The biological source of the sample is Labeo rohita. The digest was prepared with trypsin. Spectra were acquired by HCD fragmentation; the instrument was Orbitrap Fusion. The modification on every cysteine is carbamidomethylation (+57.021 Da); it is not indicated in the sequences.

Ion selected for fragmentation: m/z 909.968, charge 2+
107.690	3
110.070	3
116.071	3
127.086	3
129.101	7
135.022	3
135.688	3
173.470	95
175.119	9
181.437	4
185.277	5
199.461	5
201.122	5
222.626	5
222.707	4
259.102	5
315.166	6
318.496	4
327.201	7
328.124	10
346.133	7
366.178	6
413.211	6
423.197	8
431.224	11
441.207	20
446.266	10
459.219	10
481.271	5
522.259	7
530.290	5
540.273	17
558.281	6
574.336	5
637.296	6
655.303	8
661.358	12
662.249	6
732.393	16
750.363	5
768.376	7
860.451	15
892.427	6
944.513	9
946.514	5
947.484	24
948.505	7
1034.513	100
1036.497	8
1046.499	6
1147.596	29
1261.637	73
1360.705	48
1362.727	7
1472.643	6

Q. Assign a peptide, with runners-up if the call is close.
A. GSGGSIVNISSQASQSALR (99%)

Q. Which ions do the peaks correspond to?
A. 175.119 = y1+ | 201.122 = int. SI | 259.102 = b4+ | 315.166 = int. NIS | 327.201 = int. IVN | 328.124 = b5-H2O+ | 346.133 = b5+ | 431.224 = a6+ | 441.207 = b6-H2O+ | 446.266 = y4+ | 459.219 = b6+ | 530.290 = a7+ | 540.273 = b7-H2O+ | 558.281 = b7+ | 655.303 = b8-NH3+ | 661.358 = y6+ | 732.393 = y7+ | 768.376 = b9-NH3+ | 860.451 = y8+ | 947.484 = y9+ | 1034.513 = y10+ | 1147.596 = y11+ | 1261.637 = y12+ | 1360.705 = y13+

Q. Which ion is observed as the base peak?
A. What appears at m/z 1034.513 is y10+, namely the last 10 residues (SSQASQSALR), charge 1+.

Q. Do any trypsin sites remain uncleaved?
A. No missed cleavages.

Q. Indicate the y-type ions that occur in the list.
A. y1, y4, y6, y7, y8, y9, y10, y11, y12 and y13.